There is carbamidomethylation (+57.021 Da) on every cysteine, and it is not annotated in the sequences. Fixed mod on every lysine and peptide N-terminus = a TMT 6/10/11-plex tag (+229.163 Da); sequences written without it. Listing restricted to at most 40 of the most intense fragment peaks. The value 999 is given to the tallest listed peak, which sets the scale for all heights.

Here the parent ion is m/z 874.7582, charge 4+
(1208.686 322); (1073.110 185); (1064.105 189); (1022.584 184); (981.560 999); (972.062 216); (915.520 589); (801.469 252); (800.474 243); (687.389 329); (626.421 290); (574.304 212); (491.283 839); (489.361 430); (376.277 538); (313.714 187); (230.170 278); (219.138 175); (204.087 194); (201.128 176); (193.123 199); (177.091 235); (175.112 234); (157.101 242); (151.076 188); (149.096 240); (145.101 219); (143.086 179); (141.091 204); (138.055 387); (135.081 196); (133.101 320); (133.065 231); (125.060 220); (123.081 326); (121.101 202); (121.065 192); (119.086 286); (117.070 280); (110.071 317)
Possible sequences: {"DTQLITVDEKLDITTLTGVPEEHIK": "99%"}
Precursor mass error: +9.9 ppm
Backbone bonds with an ion: 13 of 24
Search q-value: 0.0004
Source protein: NADH dehydrogenase [ubiquinone] iron-sulfur protein 4, mitochondrial (Ndufs4, Q9CXZ1)
Protein positions: 49-73
Fragment annotation: 110.071 immonium H | 230.170 intact tag | 313.714 y3^2 | 376.277 y1 | 489.361 y2 | 491.283 y6^2 | 574.304 b3 | 626.421 y3 | 687.389 b4 | 800.474 b5 | 801.469 b10^2 | 915.520 b12^2 | 972.062 b13^2 | 981.560 y6 | 1022.584 b14^2 | 1064.105 b15-H2O^2 | 1073.110 b15^2 | 1208.686 b18^2

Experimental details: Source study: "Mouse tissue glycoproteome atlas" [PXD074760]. The specimen is from Mus musculus. Recorded for this sample: strain: C57BL/6N; material: small intestine; extract: glycopeptide enriched (ZIC-HILIC); sex: 5 male and 5 female mice plus pooled reference in one TMT set. Protease for the digest: trypsin. The spectra come from Orbitrap Exploris 240, and fragmentation was by HCD.